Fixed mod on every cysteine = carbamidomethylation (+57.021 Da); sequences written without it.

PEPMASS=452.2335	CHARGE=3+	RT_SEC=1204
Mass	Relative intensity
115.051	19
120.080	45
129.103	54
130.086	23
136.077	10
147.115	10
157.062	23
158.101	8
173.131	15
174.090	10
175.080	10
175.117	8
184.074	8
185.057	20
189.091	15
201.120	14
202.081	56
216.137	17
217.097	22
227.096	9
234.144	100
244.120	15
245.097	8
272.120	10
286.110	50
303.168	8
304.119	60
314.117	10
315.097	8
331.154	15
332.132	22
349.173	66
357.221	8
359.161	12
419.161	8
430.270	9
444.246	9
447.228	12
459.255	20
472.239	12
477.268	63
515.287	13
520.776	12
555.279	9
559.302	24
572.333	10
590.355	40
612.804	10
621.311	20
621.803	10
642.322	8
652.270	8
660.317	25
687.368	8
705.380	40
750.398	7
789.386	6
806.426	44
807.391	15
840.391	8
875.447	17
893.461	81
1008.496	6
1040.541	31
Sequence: ISNFSTDIKDSK (99%)
Monoisotopic mass: 1353.6776 Da | Share of listed intensity explained: 56% | From protein: Lymphocyte cytosolic protein 1 (LCP1, A0A5F9DLF3) | Residues: 286-297 | Species: Oryctolagus cuniculus | Observed mass: 1353.679 Da | Stretches of unproven order: none
Explained peaks: y2+ at 234.144, y8+ at 893.461, y3+ at 349.173, y4+ at 477.268, y1-H2O+ at 129.103, Imm-F at 120.080, y7+ at 806.426, y6+ at 705.380, y5+ at 590.355, y9+ at 1040.541, y1-NH3+ at 130.086, y4-H2O+ at 459.255, y11++ at 621.311, y8-H2O+ at 875.447, y2-H2O+ at 216.137, a2+ at 173.131, b2+ at 201.120, y8++ at 447.228, internal DIKD at 472.239, y9++ at 520.776, y5-H2O+ at 572.333, y1+ at 147.115, internal IKDS at 444.246, y6-H2O+ at 687.368, y7-NH3+ at 789.386

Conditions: Organism: Oryctolagus cuniculus. Protease used: trypsin. The spectra were recorded on TripleTOF 5600.